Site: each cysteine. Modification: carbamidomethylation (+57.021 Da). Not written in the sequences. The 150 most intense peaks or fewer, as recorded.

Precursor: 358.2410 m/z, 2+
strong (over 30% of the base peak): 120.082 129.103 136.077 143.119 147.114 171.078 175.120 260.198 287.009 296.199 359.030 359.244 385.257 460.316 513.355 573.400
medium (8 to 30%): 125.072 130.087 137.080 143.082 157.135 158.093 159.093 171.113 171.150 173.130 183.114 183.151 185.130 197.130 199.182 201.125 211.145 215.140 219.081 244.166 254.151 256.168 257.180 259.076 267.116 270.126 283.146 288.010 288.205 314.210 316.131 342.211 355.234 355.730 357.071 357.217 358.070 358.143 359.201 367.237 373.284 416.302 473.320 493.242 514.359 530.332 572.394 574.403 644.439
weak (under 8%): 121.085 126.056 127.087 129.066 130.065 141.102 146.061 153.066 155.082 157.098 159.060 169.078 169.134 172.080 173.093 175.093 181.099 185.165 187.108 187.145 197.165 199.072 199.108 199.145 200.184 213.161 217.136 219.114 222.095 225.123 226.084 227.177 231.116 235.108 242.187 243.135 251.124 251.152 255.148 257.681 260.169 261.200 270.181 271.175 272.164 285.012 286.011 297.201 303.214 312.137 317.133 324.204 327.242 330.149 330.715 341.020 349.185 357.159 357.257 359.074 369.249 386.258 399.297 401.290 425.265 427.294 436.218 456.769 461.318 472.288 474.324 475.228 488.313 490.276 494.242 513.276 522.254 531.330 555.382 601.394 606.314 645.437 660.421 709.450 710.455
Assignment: AALSIIK
Assignment confidence: near certain
Theoretical neutral mass: 714.4640 Da | Bonds covered: 6 of 6 | Measured neutral mass: 714.467 Da | Order not fixed by the main ion series: none
Assignments: b2-18 (125.072); y1-18 (129.103); y1-17 (130.087); b2 (143.082); y1 (147.114); y2-18 (242.187); int ALS-18 (254.151); b3 (256.168); y2 (260.198); y2 isotope (261.200); int ALS (272.164); y6-17^2+ (314.210); y3 (373.284); int LSII (427.294); y4 (460.316); y4 isotope (461.318); y5 (573.400); y5 isotope (574.403); y6 (644.439); y6 isotope (645.437)

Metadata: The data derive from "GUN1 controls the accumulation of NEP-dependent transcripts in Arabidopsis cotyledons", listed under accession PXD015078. The material is from Arabidopsis thaliana. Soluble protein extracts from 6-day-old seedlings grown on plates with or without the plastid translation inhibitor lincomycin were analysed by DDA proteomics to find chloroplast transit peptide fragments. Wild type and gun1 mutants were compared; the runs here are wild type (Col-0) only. Sample conditions: strain: Col-0; genotype: wild type; material: seedlings (cotyledons); treatment: lincomycin; time: 6 days after sowing; extract: soluble protein fraction. Proteolytic enzyme: trypsin. Run on Q Exactive.